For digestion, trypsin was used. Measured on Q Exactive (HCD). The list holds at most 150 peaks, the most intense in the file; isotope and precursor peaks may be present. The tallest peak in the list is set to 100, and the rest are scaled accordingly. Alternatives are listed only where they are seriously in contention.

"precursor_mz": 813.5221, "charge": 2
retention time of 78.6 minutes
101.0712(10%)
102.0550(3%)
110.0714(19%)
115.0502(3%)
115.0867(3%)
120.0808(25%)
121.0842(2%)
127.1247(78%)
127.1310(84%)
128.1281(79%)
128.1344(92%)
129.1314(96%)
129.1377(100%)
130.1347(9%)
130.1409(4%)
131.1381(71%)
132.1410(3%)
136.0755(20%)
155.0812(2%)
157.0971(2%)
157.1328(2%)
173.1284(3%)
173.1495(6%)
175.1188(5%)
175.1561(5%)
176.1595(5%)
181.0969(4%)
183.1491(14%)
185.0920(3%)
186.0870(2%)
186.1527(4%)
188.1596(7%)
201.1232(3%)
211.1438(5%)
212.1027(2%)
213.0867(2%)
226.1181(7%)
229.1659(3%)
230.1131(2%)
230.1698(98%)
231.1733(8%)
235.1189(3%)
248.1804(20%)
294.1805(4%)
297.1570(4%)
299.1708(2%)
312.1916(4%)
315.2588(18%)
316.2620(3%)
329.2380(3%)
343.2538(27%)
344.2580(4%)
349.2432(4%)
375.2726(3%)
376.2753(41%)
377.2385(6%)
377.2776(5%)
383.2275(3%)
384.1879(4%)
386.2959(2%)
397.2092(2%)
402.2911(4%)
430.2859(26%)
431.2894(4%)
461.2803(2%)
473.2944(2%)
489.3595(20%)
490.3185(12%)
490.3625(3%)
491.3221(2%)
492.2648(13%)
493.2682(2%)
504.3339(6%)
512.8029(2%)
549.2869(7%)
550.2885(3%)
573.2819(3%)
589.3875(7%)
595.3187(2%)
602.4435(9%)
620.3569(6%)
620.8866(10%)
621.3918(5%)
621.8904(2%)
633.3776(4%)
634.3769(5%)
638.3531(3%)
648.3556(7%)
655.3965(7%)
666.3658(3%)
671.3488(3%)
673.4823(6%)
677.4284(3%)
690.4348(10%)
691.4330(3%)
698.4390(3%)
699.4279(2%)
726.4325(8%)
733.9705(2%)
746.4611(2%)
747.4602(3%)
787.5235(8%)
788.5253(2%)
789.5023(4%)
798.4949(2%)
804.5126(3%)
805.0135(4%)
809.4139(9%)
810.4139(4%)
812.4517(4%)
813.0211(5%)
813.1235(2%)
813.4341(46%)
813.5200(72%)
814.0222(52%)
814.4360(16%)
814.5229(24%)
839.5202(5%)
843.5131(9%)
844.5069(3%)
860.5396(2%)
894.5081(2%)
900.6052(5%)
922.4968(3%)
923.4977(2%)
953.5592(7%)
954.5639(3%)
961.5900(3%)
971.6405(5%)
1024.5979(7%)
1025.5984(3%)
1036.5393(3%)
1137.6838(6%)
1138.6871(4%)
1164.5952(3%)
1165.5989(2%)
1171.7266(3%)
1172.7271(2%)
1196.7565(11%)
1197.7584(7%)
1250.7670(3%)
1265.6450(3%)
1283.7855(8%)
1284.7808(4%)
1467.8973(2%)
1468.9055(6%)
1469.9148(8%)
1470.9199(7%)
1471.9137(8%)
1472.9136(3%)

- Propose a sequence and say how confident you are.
  (tmt)-ISPQALNAILK(tmt)
Confidence: almost certain

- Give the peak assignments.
  tag reporter at 129.1377, intact tag at 230.1698, tag reporter at 129.1314, tag reporter at 128.1344, tag reporter at 127.1310, tag reporter at 128.1281, tag reporter at 127.1247, precursor++ at 813.5200, tag reporter at 131.1381, precursor++ M+1 at 814.0222, y1+ at 376.2753, b1+ at 343.2538, b2+ at 430.2859, precursor++ M+2 at 814.5229, y2+ at 489.3595, a1+ at 315.2588, y9+ at 1196.7565, imm(Q) at 101.0712, y3+ at 602.4435, tag reporter at 130.1347, y10+ at 1283.7855, b5+ at 726.4325, y5+ at 787.5235, intact tag M+1 at 231.1733, b8+ at 1024.5979, b4+ at 655.3965, b7+ at 953.5592, y9+ M+1 at 1197.7584, b9+ at 1137.6838, y4+ at 673.4823, y7+ at 971.6405, y1+ M+1 at 377.2776, y6+ at 900.6052, b6+ at 839.5202, y10+ M+1 at 1284.7808, a2+ at 402.2911, internal PQA at 297.1570, precursor-NH3++ at 805.0135, tag reporter at 130.1409, internal SPQA at 384.1879, b2+ M+1 at 431.2894, b1+ M+1 at 344.2580, b9+ M+1 at 1138.6871, b8+ M+1 at 1025.5984, tag reporter M+1 at 132.1410, y2+ M+1 at 490.3625, a1+ M+1 at 316.2620, a5+ at 698.4390, b7+ M+1 at 954.5639, b10+ at 1250.7670, precursor-H2O++ at 804.5126, y5+ M+1 at 788.5253, internal PQALNA at 595.3187, internal ALN at 299.1708

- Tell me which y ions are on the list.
  y1, y2, y3, y4, y5, y6, y7, y9 and y10.

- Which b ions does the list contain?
  b1, b2, b4, b5, b6, b7, b8, b9 and b10.

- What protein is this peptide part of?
  Grancalcin (GCA, I3KPH5), residues 169 to 179.